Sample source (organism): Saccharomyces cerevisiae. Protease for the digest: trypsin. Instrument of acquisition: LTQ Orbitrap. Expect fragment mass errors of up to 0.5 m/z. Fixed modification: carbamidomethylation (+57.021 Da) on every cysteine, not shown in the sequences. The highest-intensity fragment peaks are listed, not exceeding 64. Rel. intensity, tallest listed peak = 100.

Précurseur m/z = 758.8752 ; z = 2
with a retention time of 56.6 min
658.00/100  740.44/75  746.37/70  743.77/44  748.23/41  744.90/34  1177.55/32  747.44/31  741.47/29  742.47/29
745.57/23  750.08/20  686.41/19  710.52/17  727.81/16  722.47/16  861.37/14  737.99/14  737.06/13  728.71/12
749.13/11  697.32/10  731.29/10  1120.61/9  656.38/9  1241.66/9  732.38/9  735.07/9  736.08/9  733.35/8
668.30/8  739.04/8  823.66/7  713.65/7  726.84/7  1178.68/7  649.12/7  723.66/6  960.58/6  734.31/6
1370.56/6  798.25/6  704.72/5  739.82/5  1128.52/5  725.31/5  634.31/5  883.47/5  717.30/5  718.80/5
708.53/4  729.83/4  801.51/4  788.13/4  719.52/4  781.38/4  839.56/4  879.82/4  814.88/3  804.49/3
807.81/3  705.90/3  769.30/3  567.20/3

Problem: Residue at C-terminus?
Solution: The residue is lysine (K).

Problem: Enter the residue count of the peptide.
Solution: Number of residues: 14.

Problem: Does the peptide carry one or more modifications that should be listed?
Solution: None.

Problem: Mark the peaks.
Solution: 634.31 is y6, 748.23 is y7 +N, 861.37 is y8 +I, 960.58 is y9 +V, 1120.61 is y10 +C, 1177.55 is y11 +G, 658.00 is y12²⁺ +H, 708.53 is y13²⁺ +T, 656.38 is b6, 769.30 is b7 +I, 883.47 is b8 +N, 1128.52 is b11 +SSA, 1241.66 is b12 +I, 1370.56 is b13 +E, 731.29 is y7-NH3, 750.08 is prec-H2O²⁺, 749.13 is y7 13C, 1178.68 is y11 13C

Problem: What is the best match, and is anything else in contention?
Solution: TTHGCVINSSAIEK
Match confidence: 99%